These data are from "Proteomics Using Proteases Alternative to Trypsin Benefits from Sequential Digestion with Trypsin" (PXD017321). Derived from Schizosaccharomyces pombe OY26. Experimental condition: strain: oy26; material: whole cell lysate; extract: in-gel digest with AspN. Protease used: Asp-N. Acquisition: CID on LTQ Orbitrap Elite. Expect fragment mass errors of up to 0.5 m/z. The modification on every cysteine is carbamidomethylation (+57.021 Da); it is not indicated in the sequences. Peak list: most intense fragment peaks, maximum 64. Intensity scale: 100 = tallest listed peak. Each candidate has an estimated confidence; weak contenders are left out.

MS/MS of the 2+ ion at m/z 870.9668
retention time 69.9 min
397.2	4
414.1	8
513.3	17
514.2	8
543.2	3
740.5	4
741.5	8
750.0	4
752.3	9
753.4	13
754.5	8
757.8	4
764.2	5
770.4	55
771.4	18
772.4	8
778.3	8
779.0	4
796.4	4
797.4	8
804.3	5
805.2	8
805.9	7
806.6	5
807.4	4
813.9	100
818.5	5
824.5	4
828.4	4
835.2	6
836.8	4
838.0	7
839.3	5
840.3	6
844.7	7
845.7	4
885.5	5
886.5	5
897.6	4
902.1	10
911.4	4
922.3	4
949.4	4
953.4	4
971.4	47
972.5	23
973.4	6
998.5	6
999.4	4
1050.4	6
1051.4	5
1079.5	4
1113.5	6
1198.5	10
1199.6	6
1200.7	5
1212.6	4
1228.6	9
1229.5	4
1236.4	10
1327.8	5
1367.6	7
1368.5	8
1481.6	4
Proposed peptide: DVATRSIIDQEVPAAR, near certain
Mods: none; Chemical formula: C73H125N23O26; Theoretical neutral mass: 1739.9166 Da; Bond coverage: 7 of 15; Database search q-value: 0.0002
Marked peaks: 397.2 = y4-NH3 | 414.1 = y4 | 513.3 = y5 | 543.2 = b5 | 752.3 = y7-H2O | 753.4 = y7-NH3 | 754.5 = y7-NH3 13C | 770.4 = y7 | 771.4 = y7 13C | 813.9 = y15++ | 828.4 = a8 | 839.3 = b8-NH3 | 885.5 = y8 | 953.4 = b9-H2O | 971.4 = b9 | 972.5 = b9 13C | 998.5 = y9 | 999.4 = y9 13C | 1198.5 = y11 | 1199.6 = y11 13C | 1228.6 = b11 | 1229.5 = b11 13C